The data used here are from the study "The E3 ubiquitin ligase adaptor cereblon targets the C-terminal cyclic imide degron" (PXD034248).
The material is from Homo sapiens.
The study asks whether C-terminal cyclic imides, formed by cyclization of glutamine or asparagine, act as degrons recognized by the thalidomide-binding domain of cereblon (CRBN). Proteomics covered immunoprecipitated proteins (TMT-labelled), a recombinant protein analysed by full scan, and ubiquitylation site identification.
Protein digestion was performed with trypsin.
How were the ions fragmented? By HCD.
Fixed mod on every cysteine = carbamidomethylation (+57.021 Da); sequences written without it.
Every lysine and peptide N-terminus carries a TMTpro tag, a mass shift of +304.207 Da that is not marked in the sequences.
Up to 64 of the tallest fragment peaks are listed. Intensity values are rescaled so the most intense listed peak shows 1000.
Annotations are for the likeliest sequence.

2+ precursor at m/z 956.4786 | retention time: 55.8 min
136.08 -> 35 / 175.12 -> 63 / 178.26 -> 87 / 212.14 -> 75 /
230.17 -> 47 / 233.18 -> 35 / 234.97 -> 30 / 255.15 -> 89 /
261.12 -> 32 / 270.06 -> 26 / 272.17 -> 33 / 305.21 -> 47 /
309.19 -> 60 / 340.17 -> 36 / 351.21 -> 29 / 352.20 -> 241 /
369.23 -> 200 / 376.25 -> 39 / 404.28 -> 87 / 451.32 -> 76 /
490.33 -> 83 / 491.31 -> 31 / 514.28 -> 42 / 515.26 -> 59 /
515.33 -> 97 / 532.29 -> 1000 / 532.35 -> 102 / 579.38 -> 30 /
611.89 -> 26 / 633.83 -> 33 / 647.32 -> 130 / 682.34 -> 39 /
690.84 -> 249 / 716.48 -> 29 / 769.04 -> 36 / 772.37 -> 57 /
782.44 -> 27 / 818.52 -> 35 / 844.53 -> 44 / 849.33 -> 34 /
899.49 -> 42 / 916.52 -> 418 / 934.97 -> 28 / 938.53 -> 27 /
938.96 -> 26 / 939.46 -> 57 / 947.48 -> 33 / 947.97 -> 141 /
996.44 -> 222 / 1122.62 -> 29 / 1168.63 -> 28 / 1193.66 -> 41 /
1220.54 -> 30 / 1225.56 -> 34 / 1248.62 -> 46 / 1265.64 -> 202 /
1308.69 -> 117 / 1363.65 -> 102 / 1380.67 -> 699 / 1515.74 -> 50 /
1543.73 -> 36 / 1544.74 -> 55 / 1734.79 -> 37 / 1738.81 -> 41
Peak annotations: 175.12 [y1 +R], 272.17 [y2 +P], 369.23 [y3 +P], 532.29 [y4 +Y], 647.32 [y5 +D], 996.44 [y8 +SFD], 376.25 [b1 +A], 532.35 [b2 +R], 916.52 [b6], 1265.64 [b9 +SFD], 1380.67 [b10 +D], 690.84 [b10 2+], 1543.73 [b11 +Y], 772.37 [b11 2+], 255.15 [y2-NH3], 351.21 [y3-H2O], 352.20 [y3-NH3], 514.28 [y4-H2O], 515.26 [y4-NH3], 515.33 [b2-NH3], 899.49 [b6-NH3], 1248.62 [b9-NH3], 1363.65 [b10-NH3], 1515.74 [a11], 947.48 [precursor-H2O 2+], 947.97 [precursor-NH3 2+], 261.12 [internal-YP], 136.08 [imm. Y], 305.21 [whole tag], 1544.74 [b11 isotope]
Matches:
  ARPATDSFDDYPPR (near certain, 99%)
Mods: only the fixed ones
Share of listed intensity explained: 75%
Source protein: Eukaryotic translation initiation factor 4B (EIF4B, P23588)
Measured neutral mass: 1910.943 Da